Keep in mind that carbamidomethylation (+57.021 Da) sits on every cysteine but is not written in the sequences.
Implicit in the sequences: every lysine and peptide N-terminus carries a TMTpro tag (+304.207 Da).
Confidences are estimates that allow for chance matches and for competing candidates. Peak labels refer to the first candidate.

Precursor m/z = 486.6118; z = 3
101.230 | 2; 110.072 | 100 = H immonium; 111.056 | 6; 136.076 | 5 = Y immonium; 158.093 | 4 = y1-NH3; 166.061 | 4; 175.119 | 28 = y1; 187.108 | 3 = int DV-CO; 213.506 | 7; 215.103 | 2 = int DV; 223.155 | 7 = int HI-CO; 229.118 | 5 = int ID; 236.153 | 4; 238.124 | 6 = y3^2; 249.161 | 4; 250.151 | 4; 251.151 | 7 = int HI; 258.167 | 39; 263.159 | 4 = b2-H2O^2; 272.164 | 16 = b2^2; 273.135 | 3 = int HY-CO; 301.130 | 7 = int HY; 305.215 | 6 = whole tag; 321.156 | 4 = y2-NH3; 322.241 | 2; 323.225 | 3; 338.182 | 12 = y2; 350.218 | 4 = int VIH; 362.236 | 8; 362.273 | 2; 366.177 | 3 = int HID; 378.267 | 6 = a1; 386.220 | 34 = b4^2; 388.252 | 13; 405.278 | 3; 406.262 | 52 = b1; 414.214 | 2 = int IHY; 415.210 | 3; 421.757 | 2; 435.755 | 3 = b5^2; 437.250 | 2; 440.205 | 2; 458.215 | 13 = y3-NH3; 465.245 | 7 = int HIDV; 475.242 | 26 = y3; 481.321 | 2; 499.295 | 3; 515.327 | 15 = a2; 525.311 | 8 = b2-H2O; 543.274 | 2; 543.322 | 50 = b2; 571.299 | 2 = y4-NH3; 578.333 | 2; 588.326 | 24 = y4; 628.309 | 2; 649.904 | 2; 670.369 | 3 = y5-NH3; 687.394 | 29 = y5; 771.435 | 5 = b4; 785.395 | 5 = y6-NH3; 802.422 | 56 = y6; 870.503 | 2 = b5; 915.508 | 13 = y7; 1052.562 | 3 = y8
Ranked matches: {"THIDVIHYR": 0.99}
Elemental formula: C60[13C]7H105N17[15N]2O17
Error: +1.7 ppm
Explained intensity: 83%
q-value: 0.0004
From protein: DNA replication licensing factor MCM4 (MCM4, P33991)
Observed mass: 1456.814 Da

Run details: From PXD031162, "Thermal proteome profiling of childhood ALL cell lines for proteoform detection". Organism(s): Homo sapiens. Recorded for this sample: material: cells; health: childhood B cell precursor acute lymphoblastic leukemia; extract: soluble protein after heat treatment; fraction: 55. Enzyme used for proteolysis: trypsin. Fragment spectra were generated by HCD and measured on Q Exactive HF.